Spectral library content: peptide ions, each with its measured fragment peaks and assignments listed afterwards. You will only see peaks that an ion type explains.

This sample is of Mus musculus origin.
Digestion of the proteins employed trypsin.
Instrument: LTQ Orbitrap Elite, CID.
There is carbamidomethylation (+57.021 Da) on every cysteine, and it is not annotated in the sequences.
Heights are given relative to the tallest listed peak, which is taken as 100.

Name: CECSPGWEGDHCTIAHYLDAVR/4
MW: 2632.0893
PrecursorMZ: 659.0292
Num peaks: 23
262.09 7 a2
290.08 16 b2
345.23 8 y3
437.23 7 y7++
450.11 15 b3
460.25 7 y4
485.91 9 y12+++
537.15 6 b4
543.26 13 y14+++
573.34 17 y5
586.28 5 y15+++
633.24 9 b16+++
667.31 5 y17+++
699.66 71 y18+++
699.99 100 y18+++ M+1
728.37 7 y12++
728.67 33 y19+++
729.00 56 y19+++ M+1
736.40 23 y6
782.02 58 y20+++
782.35 97 y20+++ M+1
814.39 14 y14++
1048.99 11 y18++
Certainty: 99%